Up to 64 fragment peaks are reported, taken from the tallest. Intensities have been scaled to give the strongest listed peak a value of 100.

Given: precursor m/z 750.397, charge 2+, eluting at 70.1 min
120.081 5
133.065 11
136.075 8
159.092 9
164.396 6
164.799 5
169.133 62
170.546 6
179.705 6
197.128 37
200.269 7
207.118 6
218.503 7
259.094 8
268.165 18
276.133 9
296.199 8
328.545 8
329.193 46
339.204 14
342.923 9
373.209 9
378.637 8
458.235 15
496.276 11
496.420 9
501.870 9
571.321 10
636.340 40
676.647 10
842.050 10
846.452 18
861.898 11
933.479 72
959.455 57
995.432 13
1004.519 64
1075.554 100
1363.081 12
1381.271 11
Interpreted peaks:
| m/z | ion |
|---|---|
| 120.08 | Imm-F |
| 169.13 | int. PV-CO |
| 197.13 | int. PV |
| 268.17 | int. PVA |
| 276.13 | int. FQ |
| 329.19 | y3 |
| 339.20 | int. PVAA |
| 458.24 | y4 |
| 496.28 | b5 |
| 571.32 | y5 |
| 636.34 | y12²⁺ |
| 846.45 | y7 |
| 933.48 | y8 |
| 1004.52 | y9 |
| 1075.55 | y10 |
Plausible peptides: {"LDPVAASFQIEPGR": 0.99}
Mods: none
Elemental formula: C67H106N18O21
Matched intensity: 66%
Bond coverage: 8 of 13
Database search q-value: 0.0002
Source protein: TerD domain-containing protein (THSYN_05190, A0A2K8U488)
Residues: 65-78
Organism: Candidatus Thiodictyon

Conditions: The sample was sourced from Candidatus Thiodictyon syntrophicum str. Cad16. Sample details: strain: Cad16T; genome: GCA_002813775.1; material: cells from in situ dialysis bag culture; medium: autotrophic Pfennig's medium II; setting: Lake Cadagno chemocline, in situ. Proteins were cut into peptides with trypsin. Acquisition details: instrument Q Exactive, fragmentation HCD.